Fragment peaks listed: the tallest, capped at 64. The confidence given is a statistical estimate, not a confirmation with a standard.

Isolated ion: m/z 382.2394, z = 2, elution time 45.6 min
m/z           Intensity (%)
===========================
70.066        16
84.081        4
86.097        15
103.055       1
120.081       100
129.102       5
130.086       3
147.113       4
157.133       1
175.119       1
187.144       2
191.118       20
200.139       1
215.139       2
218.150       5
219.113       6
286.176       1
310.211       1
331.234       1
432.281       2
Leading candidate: FAITIAK
P(correct): 0.99
Formula: C37H62N8O9; Theoretical neutral mass: 762.4640 Da; Precursor error: +0.4 ppm; Bond coverage: 5 of 6; Source protein: Amidase enhancer domain protein (lytB, A0A0B6AHN6); Residues: 491-497; Organism: Priestia megaterium; Residues whose order the peaks leave open: F1-A2
Peak annotations:
y1: 147.113
y2: 218.150
y3: 331.234
y4: 432.281
b2: 219.113
y1-H2O: 129.102
y1-NH3: 130.086
y2-H2O: 200.139
a2: 191.118
internal IT-CO: 187.144
internal IT: 215.139
internal AIT: 286.176
imm(K-NH3): 84.081
imm(L/I): 86.097
imm(F): 120.081

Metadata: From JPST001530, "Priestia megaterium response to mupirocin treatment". Source organism: Priestia megaterium NBRC 15308 = ATCC 14581. Conditions of this sample: strain: NBRC 15308 (ATCC 14581). Enzyme: trypsin. The mass spectrometer was Q Exactive.